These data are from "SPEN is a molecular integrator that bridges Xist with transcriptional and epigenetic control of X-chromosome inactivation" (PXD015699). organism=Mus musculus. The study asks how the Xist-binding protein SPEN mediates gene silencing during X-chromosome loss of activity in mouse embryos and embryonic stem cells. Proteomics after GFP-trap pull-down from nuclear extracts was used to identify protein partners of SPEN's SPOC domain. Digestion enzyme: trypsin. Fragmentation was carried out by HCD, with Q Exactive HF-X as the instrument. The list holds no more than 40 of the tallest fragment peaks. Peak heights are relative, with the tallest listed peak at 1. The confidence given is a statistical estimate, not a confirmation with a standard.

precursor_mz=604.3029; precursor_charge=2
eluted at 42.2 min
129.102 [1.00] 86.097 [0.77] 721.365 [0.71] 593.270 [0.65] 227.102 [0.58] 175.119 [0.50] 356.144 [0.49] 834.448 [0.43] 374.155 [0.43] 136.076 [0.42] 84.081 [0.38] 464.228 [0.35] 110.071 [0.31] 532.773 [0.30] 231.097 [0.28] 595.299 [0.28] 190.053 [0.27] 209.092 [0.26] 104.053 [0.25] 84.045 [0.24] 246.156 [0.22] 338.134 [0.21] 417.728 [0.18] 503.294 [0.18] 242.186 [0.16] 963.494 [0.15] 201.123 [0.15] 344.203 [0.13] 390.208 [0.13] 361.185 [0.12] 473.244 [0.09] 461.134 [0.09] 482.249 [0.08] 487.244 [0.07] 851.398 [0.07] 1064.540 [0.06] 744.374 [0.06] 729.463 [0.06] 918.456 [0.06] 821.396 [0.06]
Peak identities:
175.119 → y1+ +R
464.228 → y4+ +TMG
593.270 → y5+ +E
721.365 → y6+ +K
361.185 → y6++
834.448 → y7+ +L
417.728 → y7++
963.494 → y8+ +E
482.249 → y8++
1064.540 → y9+ +T
532.773 → y9++
374.155 → b3+ +(ac)-TTE
487.244 → b4+ +L
744.374 → b6+ +KE
473.244 → y8-H2O++
227.102 → b2-H2O+
356.144 → b3-H2O+
595.299 → prec-H2O++
231.097 → int. TE
242.186 → int. LK
84.045 → E-H2O immonium
84.081 → K-NH3 immonium
86.097 → L/I immonium
104.053 → M immonium
Leading candidate: (ac)-TTELKETMGR (prob. 99%)
Calculated mass: 1206.5914 Da; Share of listed intensity explained: 68%; Backbone bonds with an ion: 7 of 9; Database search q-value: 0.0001; Protein match: Zinc finger protein 105 (Zfp105, G3X9I0); Protein positions: 2-11; Species: Mus musculus; Neutral mass: 1206.591 Da; Residues whose order the peaks leave open: T7-G9